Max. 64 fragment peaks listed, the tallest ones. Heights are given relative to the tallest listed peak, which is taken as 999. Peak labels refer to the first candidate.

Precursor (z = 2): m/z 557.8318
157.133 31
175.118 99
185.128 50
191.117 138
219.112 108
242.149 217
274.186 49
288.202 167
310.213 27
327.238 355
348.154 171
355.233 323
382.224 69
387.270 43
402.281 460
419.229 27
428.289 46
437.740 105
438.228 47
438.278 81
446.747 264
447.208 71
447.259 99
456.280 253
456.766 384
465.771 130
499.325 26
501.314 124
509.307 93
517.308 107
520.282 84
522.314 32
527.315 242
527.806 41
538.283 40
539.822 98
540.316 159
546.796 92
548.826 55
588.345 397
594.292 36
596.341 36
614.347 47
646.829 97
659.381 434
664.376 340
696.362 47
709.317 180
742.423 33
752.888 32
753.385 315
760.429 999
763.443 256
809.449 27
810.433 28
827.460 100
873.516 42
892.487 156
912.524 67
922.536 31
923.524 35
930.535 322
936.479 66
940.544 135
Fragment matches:
157.133	a2+
175.118	y1+
185.128	b2+
242.149	b3+
288.202	y2+
327.238	a4+
355.233	b4+
387.270	y3+
428.289	a5+
456.280	b5+
456.766	y9-H2O++
465.771	y9++
499.325	a6+
501.314	y4+
509.307	b6-H2O+
522.314	y10++
527.315	b6+
548.826	prec-H2O++
588.345	y5+
596.341	b7-H2O+
614.347	b7+
659.381	y6+
742.423	y7-H2O+
760.429	y7+
809.449	b9-H2O+
810.433	b9-NH3+
827.460	b9+
873.516	y8+
912.524	y9-H2O+
922.536	b10-H2O+
923.524	b10-NH3+
930.535	y9+
940.544	b10+
Leading candidate: ALGLTASNVIR
Posterior probability: 99%
Next best: nothing close
Modified residues: none
Chemical formula: C48H87N15O15
Matched intensity: 58%
Bonds covered: 10 of 10
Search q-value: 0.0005
Precursor neutral mass: 1113.649 Da

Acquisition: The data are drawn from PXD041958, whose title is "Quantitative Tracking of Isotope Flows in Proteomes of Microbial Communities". Sample details: organism: acid mine drainage microbial community; material: biofilm; time: time point 0; setting: laboratory bioreactor, 40 °C, aerobic. Protein cleavage by trypsin. Spectra from LTQ Orbitrap Velos, fragmentation method CID.